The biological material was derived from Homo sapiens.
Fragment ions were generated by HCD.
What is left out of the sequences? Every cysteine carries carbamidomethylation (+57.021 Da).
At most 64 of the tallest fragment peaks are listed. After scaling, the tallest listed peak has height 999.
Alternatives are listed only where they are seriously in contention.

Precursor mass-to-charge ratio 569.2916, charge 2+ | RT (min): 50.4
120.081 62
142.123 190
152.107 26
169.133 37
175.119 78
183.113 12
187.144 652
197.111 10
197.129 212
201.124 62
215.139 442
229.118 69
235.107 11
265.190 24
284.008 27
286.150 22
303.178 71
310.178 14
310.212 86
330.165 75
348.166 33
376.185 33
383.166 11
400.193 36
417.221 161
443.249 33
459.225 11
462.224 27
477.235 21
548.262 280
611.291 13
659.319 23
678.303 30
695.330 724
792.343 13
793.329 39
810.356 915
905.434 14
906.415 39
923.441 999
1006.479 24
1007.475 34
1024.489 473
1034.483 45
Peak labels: 175.119 y1 +R; 303.178 y2 +Q; 417.221 y3 +N; 548.262 y4 +M; 695.330 y5 +F; 348.166 y5²⁺; 810.356 y6 +D; 923.441 y7 +L; 462.224 y7²⁺; 1024.489 y8 +T; 215.139 b2 +IT; 443.249 b4 +LD; 286.150 y2-NH3; 400.193 y3-NH3; 678.303 y5-NH3; 792.343 y6-H2O; 793.329 y6-NH3; 905.434 y7-H2O; 906.415 y7-NH3; 1006.479 y8-H2O; 197.129 b2-H2O; 310.212 b3-H2O; 187.144 a2; 201.124 internal-LD-CO; 229.118 internal-LD; 330.165 internal-TLD; 376.185 internal-LDF; 477.235 internal-TLDF; 120.081 F immonium
Putative IDs:
* ITLDFMNQR, near certain, 99%
Calculated mass: 1136.5648 Da
Mass error: +3.4 ppm
Source protein: RNA 5'-monophosphate methyltransferase (BCDIN3D, Q7Z5W3)
Position in protein: 132-140
Species: Homo sapiens
Precursor neutral mass: 1136.569 Da
Order not shown by the fragments: none